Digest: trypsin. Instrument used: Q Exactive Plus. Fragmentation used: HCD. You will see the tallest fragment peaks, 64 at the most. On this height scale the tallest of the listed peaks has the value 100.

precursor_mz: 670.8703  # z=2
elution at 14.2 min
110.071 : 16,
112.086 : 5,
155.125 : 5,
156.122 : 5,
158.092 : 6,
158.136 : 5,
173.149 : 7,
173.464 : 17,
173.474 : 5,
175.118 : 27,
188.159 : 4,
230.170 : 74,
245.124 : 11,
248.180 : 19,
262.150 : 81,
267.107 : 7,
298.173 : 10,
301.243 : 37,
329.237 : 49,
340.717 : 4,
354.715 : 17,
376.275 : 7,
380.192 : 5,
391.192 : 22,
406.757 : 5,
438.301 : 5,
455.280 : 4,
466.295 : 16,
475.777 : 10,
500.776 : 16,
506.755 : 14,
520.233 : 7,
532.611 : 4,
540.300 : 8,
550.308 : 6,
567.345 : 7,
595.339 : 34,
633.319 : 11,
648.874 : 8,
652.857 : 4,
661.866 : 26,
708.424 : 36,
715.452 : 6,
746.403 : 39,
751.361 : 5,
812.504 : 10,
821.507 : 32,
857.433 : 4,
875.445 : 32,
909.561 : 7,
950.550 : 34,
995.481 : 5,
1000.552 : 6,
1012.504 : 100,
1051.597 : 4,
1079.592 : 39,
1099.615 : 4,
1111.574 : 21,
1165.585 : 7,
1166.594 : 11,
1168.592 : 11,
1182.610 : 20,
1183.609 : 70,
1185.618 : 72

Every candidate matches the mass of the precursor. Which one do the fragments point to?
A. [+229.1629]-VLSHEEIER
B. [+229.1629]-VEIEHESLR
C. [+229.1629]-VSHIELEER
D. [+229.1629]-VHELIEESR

Answer: D
Matched b and y ions by option: 4 for A, 4 for B, 4 for C and 19 for D.

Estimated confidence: high
Labelled peaks:
y1: 175.118
y2: 262.150
y3: 391.192
y4: 520.233
y5: 633.319
y6: 746.403
y7: 875.445
y8: 1012.504
y8++: 506.755
b1: 329.237
b2: 466.295
b3: 595.339
b4: 708.424
b4++: 354.715
b5: 821.507
b6: 950.550
b6++: 475.777
b7: 1079.592
b7++: 540.300
y1-NH3: 158.092
y2-NH3: 245.124
y7-H2O: 857.433
y8-NH3: 995.481
a1: 301.243
a2: 438.301
a3: 567.345
a7: 1051.597
precursor-H2O++: 661.866
int(HE): 267.107
int(HEL): 380.192
Imm-H: 110.071
Imm-R-NH3: 112.086
whole tag: 230.170